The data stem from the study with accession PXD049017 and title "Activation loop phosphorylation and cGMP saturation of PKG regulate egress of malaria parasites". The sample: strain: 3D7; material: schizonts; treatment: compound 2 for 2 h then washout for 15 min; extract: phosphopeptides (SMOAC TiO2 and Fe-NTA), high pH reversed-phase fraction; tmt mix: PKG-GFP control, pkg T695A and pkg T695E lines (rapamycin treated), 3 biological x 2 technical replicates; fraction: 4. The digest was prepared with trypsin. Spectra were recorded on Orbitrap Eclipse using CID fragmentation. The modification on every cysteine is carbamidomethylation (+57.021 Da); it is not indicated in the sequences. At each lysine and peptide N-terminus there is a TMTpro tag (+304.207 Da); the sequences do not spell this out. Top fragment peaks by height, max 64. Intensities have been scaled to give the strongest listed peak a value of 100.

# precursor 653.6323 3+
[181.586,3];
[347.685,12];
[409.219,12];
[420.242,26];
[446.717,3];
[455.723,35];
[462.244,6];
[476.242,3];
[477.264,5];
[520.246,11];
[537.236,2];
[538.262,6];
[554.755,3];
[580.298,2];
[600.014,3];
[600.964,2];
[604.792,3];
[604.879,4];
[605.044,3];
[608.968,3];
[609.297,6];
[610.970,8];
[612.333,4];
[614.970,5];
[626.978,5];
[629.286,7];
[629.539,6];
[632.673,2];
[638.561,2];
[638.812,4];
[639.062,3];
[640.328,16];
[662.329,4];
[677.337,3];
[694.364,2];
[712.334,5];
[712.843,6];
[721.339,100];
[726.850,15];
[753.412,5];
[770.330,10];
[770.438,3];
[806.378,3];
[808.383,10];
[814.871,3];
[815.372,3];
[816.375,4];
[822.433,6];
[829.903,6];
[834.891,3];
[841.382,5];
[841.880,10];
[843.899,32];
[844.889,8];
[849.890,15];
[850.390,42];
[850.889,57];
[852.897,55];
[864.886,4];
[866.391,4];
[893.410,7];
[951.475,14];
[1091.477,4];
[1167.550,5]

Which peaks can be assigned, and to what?
409.219: y3
538.262: y4
694.364: y5
347.685: y5^2
455.723: y7^2
520.246: y8^2
770.330: y12^2
420.242: b1
477.264: b2
640.328: b3
753.412: b4
677.337: y5-NH3
806.378: y6-NH3
893.410: y7-NH3
446.717: y7-H2O^2
554.755: y9-H3PO4^2
721.339: y12-H3PO4^2
822.433: b5-H3PO4
951.475: b6-H3PO4
1167.550: b8-H3PO4
662.329: b9-H3PO4^2
726.850: b10-H3PO4^2
808.383: b11-H3PO4^2
843.899: b12-H3PO4^2
612.333: a3

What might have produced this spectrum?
{"DGYLS[+79.9663]ESEREYAR": "99%"}

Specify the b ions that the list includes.
b1, b2, b3 and b4.

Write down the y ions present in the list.
y3, y4, y5, y7, y8 and y12.

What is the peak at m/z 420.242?
The ion b1 accounts for m/z 420.242: the first residue (D), charge 1+.